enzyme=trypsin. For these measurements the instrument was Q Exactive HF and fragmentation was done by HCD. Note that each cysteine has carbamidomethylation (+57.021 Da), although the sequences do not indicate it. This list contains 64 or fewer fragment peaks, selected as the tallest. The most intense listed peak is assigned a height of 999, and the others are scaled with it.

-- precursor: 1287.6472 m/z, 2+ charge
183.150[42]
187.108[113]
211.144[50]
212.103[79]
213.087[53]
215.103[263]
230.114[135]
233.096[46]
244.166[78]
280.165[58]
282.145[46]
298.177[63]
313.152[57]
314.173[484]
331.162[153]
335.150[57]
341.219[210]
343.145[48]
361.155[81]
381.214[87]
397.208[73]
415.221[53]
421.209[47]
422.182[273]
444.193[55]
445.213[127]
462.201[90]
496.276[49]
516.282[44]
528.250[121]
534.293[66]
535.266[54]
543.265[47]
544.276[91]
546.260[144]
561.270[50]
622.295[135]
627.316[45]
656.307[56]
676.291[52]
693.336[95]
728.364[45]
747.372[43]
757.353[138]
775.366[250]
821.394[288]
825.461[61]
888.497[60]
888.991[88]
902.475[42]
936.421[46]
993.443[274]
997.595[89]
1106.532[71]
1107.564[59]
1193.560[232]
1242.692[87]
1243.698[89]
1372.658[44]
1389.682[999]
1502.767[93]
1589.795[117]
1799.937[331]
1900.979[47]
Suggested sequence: DVVMTQTPLSLPVSLGDQASISCR
ID confidence: confident
PTMs: only the fixed ones
Elemental formula: C108H184N30O38S2
Theoretical neutral mass: 2573.2829 Da
Precursor mass error: -1.2 ppm
Explained intensity: 77%
Bond coverage: 19 of 23
Fragment matches: y_2 = 335.150; y_3 = 422.182; y_4 = 535.266; y_5 = 622.295; y_6 = 693.336; y_7 = 821.394; y_8 = 936.421; y_9 = 993.443; y_10 = 1106.532; y_11 = 1193.560; y_13 = 1389.682; y_14 = 1502.767; y_15 = 1589.795; y_17 = 1799.937; y_18 = 1900.979; b_2 = 215.103; b_3 = 314.173; b_4 = 445.213; b_5 = 546.260; b_7 = 775.366; y_13-NH3 = 1372.658; b_5-H2O = 528.250; b_6-H2O = 656.307; b_7-H2O = 757.353; a_2 = 187.108; a_7 = 747.372; internal-PL-CO = 183.150; internal-PL = 211.144; internal-TQ-H2O = 212.103; internal-TQ = 230.114; internal-MT = 233.096; internal-PLS-H2O = 280.165; internal-PLS = 298.177; internal-TQT-H2O = 313.152; internal-TQT = 331.162; internal-MTQ-H2O = 343.145; internal-MTQ = 361.155; internal-MTQT = 462.201